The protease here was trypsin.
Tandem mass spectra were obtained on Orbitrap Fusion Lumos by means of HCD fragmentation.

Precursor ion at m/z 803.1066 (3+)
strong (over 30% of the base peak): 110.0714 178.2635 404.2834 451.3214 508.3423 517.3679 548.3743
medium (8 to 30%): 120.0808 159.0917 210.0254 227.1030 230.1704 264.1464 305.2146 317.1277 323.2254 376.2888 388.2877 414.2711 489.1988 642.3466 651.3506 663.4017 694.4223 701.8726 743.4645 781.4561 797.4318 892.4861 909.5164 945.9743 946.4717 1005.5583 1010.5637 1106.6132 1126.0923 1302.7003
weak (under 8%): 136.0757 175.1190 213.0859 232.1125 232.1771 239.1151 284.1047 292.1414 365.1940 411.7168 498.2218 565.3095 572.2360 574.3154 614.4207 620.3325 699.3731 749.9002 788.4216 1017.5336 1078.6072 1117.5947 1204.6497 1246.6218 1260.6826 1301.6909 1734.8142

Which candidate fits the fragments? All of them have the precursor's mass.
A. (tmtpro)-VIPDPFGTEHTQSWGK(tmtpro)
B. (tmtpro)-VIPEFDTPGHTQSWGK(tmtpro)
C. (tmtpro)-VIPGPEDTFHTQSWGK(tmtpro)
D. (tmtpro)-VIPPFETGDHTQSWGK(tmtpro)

The answer is B, (tmtpro)-VIPEFDTPGHTQSWGK(tmtpro).

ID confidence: confident, 99%
Peaks accounted for:
- 517.3679: b2
- 404.2834: b1
- 508.3423: y2
- 451.3214: y1
- 110.0714: imm. H
- 781.4561: y4
- 305.2146: whole tag
- 694.4223: y3
- 1005.5583: b6
- 1106.6132: b7
- 743.4645: b4
- 1010.5637: y6
- 651.3506: y9^2
- 909.5164: y5
- 376.2888: a1
- 489.1988: int(PEFD)
- 797.4318: prec-NH3^3
- 946.4717: y14^2 isotope
- 120.0808: imm. F
- 159.0917: imm. W
- 227.1030: int(PE)
- 701.8726: y10^2
- 1302.7003: y9 isotope
- 892.4861: y5-NH3
- 945.9743: y14^2
- 642.3466: y9-H2O^2
- 699.3731: b10^2
- 574.3154: y7^2
- 1301.6909: y9
- 1204.6497: y8
- 565.3095: y7-H2O^2
- 1260.6826: b9
- 239.1151: int(HT)
- 292.1414: int(PGH)
- 1078.6072: a7
- 614.4207: b3
- 749.9002: b11^2